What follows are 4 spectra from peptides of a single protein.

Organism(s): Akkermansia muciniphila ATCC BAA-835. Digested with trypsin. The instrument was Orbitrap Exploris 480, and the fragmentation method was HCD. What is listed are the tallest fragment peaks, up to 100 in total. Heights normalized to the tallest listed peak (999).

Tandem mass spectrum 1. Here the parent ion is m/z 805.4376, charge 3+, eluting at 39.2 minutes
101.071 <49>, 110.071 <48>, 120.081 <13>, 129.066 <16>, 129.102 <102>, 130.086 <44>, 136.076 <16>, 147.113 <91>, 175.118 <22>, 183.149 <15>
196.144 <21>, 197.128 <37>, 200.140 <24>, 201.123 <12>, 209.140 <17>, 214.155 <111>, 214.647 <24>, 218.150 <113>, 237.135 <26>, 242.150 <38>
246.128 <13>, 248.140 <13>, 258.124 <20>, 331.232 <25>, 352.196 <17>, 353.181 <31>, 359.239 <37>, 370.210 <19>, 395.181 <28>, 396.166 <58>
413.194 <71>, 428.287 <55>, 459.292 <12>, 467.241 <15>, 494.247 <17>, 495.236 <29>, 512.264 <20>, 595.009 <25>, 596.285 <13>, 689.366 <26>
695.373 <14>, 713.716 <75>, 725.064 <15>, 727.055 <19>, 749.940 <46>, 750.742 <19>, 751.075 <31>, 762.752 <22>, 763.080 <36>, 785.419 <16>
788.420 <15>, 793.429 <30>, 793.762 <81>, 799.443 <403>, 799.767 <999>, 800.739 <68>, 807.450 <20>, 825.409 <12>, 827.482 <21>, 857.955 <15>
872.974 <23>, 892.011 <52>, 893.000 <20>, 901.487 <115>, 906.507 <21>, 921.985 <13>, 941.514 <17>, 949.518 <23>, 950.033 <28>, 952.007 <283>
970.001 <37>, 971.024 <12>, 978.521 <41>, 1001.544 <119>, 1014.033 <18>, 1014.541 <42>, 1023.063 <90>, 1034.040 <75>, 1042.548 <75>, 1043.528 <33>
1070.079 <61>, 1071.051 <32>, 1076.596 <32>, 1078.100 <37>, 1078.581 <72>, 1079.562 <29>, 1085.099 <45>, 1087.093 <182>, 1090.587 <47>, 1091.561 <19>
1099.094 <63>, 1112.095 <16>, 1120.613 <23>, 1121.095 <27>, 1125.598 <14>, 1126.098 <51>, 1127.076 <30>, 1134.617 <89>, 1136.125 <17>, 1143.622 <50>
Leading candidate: QIQFDETARQALLRGVEQIAK, probability 90%
Annotated peaks: a1 101.071, imm(F) 120.081, y1-H2O 129.102, y1-NH3 130.086, y1 147.113, y2-H2O 200.140, y2-NH3 201.123, a2 214.155, y2 218.150, b2 242.150, y3 331.232, b3-H2O 352.196, b3-NH3 353.181, b3 370.210, y4 459.292, y19+++ 725.064, y20+++ 762.752, y20+++ iso1 763.080, precursor-H2O+++ 799.443, precursor-NH3+++ 799.767, y15++ 827.482, y16++ 892.011, y17++ 949.518, b17-NH3++ 970.001, b17++ 978.521, y18-NH3++ 1014.541, y18++ 1023.063, b18-NH3++ 1034.040, b18++ 1042.548, y19-H2O++ 1078.100, y19-NH3++ 1078.581, y19++ 1087.093, b19-NH3++ 1090.587, b19++ 1099.094, b20-H2O++ 1125.598, b20-NH3++ 1126.098, b20++ 1134.617, y20++ 1143.622

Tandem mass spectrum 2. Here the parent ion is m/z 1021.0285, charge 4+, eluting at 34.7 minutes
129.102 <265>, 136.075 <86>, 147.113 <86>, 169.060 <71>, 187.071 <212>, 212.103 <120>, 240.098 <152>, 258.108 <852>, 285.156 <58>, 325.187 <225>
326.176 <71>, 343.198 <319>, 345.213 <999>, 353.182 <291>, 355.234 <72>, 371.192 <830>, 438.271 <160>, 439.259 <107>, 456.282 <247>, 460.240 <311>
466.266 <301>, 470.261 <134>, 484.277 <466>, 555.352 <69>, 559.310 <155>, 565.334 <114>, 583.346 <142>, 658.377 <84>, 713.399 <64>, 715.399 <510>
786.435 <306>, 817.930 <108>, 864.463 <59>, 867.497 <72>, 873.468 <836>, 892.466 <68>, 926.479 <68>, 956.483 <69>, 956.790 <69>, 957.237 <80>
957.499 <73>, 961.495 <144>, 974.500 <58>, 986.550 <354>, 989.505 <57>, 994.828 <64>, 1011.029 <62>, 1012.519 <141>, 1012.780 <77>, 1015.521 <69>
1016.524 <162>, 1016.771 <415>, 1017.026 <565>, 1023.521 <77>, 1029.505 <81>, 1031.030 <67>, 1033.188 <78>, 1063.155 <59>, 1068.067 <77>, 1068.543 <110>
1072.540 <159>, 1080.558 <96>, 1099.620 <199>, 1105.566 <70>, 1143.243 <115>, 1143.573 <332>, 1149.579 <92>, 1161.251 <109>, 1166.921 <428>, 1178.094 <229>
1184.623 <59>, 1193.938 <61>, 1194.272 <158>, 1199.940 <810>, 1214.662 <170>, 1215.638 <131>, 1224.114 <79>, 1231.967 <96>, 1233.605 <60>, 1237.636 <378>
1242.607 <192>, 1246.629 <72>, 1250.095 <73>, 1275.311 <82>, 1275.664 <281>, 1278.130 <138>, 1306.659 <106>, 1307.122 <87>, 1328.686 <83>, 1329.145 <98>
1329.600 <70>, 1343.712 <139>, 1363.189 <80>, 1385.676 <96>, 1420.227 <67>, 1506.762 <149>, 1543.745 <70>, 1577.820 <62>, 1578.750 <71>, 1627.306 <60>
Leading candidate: EGALIVANVKGMKNTAEGYNVATDKYEDLLSAGVVDPTK, probability 99%
Annotated peaks: y1-H2O 129.102, imm(Y) 136.075, y1 147.113, b2-H2O 169.060, b2 187.071, b3-H2O 240.098, b3 258.108, internal-VAN 285.156, a4 343.198, y3 345.213, b4-H2O 353.182, internal-GALI 355.234, b4 371.192, a5 456.282, y4 460.240, b5-H2O 466.266, b5 484.277, a6 555.352, y5 559.310, b6-H2O 565.334, b6 583.346, y6 658.377, b14++ 713.399, y7 715.399, y8 786.435, y15++ 817.930, b9 867.497, y9 873.468, b18++ 892.466, b27+++ 956.483, y18++ 961.495, y10 986.550, b28+++ 994.828, y19++ 1011.029, precursor-H2O++++ 1016.524, precursor-NH3++++ 1016.771, precursor-NH3++++ iso1 1017.026, y29+++ 1029.505, b20++ 1031.030, b21++ 1080.558, y32+++ 1143.243, y32+++ iso1 1143.573, y21++ 1149.579, y33+++ 1166.921, y22++ 1178.094, y34+++ 1199.940, y12 1214.662, b24++ 1224.114, y23-H2O++ 1233.605, y35+++ 1237.636, y23++ 1242.607, y24++ 1278.130, y13 1343.712, y26++ 1385.676, y14 1506.762, y29++ 1543.745

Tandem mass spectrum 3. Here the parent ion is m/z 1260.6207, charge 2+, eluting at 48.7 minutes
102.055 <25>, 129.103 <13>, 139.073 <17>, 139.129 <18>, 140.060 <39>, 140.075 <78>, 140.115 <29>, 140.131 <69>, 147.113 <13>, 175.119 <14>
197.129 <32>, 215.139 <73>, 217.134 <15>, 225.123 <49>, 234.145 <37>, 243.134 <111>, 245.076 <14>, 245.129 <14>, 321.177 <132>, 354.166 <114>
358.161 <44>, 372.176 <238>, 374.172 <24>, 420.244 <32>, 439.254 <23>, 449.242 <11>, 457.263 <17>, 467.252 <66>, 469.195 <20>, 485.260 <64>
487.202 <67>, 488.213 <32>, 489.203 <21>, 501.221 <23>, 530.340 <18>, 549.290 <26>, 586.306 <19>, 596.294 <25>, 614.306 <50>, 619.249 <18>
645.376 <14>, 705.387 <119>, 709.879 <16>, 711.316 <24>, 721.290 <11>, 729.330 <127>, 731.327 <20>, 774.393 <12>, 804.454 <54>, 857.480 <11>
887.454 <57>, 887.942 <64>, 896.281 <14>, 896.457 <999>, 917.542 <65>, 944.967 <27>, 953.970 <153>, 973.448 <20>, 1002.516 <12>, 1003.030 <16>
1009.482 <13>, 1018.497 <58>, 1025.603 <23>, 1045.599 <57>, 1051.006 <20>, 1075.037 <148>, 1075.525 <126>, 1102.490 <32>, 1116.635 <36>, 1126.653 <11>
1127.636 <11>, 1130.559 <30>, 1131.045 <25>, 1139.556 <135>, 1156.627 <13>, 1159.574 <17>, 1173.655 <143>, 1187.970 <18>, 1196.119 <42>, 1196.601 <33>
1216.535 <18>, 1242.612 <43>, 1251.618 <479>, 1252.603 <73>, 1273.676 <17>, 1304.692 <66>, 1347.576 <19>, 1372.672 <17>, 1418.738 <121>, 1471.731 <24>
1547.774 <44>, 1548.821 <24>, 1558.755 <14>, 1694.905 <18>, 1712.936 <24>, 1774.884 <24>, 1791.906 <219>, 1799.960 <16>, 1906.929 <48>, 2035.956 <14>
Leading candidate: EIELEDPFENMGAQLVREVSSK, probability 99%
Annotated peaks: a1 102.055, y1-H2O 129.103, y1 147.113, a2 215.139, internal-PF-CO 217.134, b2-H2O 225.123, y2 234.145, b2 243.134, internal-ED 245.076, internal-PF 245.129, y3 321.177, b3-H2O 354.166, internal-LED 358.161, b3 372.176, internal-PFE 374.172, y4 420.244, a4 457.263, b4-H2O 467.252, b4 485.260, internal-ELED 487.202, internal-PFEN 488.213, y5 549.290, a5 586.306, b5-H2O 596.294, b5 614.306, internal-PFENM 619.249, y6 705.387, y13++ 709.879, b6-H2O 711.316, b6 729.330, y14++ 774.393, y7 804.454, y16-H2O++ 887.454, y16-NH3++ 887.942, y16++ 896.457, y8 917.542, y17-H2O++ 944.967, y17++ 953.970, b8 973.448, y18-H2O++ 1009.482, y18++ 1018.497, y9 1045.599, b18++ 1051.006, y19++ 1075.037, b9 1102.490, y10 1116.635, y20-H2O++ 1130.559, y20-NH3++ 1131.045, y20++ 1139.556, y11-NH3 1156.627, y11 1173.655, b10 1216.535, precursor-H2O++ 1251.618, y12 1304.692, b11 1347.576, y13 1418.738, y14 1547.774, y16-NH3 1774.884, y16 1791.906, y17 1906.929, y18 2035.956
Likely co-fragmented peptide: SDWQGFSPLNDFTGPLLDNLKR (2+, m/z 1260.64): y1 175.119, y4 530.340, b6 721.290, y9 1025.603, y10 1126.653, y15 1712.936, y16 1799.960

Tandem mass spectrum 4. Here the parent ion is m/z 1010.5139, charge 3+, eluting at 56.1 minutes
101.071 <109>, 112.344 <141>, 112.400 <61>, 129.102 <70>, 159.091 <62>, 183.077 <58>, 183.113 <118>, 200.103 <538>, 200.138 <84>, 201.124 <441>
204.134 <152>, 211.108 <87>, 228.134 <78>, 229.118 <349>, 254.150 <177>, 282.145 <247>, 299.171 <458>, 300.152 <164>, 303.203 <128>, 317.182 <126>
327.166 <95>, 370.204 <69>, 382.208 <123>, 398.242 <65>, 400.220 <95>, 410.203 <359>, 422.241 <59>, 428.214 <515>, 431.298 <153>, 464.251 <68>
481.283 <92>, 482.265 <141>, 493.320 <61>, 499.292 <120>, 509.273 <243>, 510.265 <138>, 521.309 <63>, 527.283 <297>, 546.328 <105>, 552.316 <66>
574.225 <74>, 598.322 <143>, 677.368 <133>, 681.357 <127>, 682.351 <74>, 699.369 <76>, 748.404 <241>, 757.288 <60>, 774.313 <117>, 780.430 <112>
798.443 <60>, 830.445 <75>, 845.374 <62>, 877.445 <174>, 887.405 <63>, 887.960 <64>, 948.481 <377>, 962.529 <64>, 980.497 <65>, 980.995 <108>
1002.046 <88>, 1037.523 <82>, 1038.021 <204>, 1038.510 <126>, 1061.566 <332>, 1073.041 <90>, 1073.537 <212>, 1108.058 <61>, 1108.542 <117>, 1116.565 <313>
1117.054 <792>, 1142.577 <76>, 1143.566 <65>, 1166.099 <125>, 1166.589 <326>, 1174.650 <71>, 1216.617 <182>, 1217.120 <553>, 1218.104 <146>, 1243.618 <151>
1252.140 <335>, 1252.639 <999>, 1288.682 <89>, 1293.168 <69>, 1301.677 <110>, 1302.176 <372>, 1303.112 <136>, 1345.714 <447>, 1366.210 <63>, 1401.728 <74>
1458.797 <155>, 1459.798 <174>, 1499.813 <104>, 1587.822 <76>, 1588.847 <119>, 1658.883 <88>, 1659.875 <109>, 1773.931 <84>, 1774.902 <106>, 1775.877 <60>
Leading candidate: EVAQVATVSANWDAEIGNIIAEAMDKVGK, probability 99%
Annotated peaks: imm(Q) 101.071, y1-H2O 129.102, imm(W) 159.091, internal-AQ 200.103, internal-QV-CO 200.138, a2 201.124, y2 204.134, b2-H2O 211.108, internal-QV 228.134, b2 229.118, b3-H2O 282.145, internal-VAQ 299.171, b3 300.152, y3 303.203, internal-VAQV 398.242, a4 400.220, b4-H2O 410.203, b4 428.214, y4 431.298, a5 499.292, b5-H2O 509.273, b5-NH3 510.265, b5 527.283, y5 546.328, b6 598.322, y6 677.368, b7-H2O 681.357, b7-NH3 682.351, b7 699.369, y7 748.404, b8-H2O 780.430, b8 798.443, y8 877.445, y9 948.481, y18++ 980.497, y18++ iso1 980.995, y19++ 1037.523, y10 1061.566, y20++ 1073.041, y20++ iso1 1073.537, y21++ 1116.565, y22++ 1166.099, y11 1174.650, y23++ 1216.617, y24-NH3++ 1243.618, y24++ 1252.140, y12 1288.682, y25-NH3++ 1293.168, y25++ 1301.677, y13 1345.714, y14 1458.797, y14 iso1 1459.798, y15 1587.822, y16 1658.883, y16 iso1 1659.875, y17 1773.931

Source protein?
Chaperonin GroEL (groEL, B2UKV8).

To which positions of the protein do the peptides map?
QIQFDETARQALLRGVEQIAK (4-24), EIELEDPFENMGAQLVREVSSK (58-79), EVAQVATVSANWDAEIGNIIAEAMDKVGK (142-170), EGALIVANVKGMKNTAEGYNVATDKYEDLLSAGVVDPTK (459-497).

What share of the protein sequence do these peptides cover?
111 of 550 amino acid residues (20%).